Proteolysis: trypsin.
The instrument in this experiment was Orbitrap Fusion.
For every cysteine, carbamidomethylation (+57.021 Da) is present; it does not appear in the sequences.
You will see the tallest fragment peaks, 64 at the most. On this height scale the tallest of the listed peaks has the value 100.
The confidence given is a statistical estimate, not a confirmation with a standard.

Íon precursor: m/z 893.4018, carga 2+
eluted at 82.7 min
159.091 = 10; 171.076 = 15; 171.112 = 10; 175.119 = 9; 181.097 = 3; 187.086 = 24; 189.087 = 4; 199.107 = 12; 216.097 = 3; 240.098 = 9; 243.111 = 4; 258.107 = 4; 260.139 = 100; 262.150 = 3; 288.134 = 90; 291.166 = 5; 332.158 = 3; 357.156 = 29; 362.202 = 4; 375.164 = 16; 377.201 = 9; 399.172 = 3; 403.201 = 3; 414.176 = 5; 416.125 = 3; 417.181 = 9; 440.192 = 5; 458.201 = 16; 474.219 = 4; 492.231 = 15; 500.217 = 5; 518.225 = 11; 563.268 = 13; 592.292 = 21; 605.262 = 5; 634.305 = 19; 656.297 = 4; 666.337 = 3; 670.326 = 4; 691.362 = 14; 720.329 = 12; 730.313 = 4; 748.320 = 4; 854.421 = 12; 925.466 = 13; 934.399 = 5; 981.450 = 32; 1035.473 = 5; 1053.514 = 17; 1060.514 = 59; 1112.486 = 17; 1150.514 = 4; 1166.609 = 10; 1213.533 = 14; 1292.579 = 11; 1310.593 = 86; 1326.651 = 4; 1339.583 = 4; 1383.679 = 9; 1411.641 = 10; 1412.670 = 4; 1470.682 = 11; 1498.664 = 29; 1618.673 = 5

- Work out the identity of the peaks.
  377.20,y3 +TEK
492.23,y4 +D
563.27,y5 +A
634.31,y6 +A
981.45,y9 +SPY
1112.49,y10 +M
1213.53,y11 +T
1310.59,y12 +P
1411.64,y13 +T
1498.66,y14 +S
288.13,b2 +TW
375.16,b3 +S
474.22,y4-H2O
1292.58,y12-H2O
357.16,b3-H2O
458.20,b4-H2O
656.30,b6-H2O
260.14,a2
171.11,int. TP-CO
181.10,int. TP-H2O
199.11,int. TP
258.11,int. AAD
332.16,int. PYA
417.18,int. PTMS
518.23,int. PYAAD
159.09,immonium W

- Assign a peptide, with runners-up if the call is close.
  {"TWSTPTMSPYAADTEK": "99%"}
Probable second peptide in the scan: TSQSGCIQAYVTEASGK [z=2] - b2 189.09, y3 291.17, y4 362.20, y6 592.29, y7 691.36, y8 854.42, y9 925.47, y10 1053.51, y11 1166.61, y14 1470.68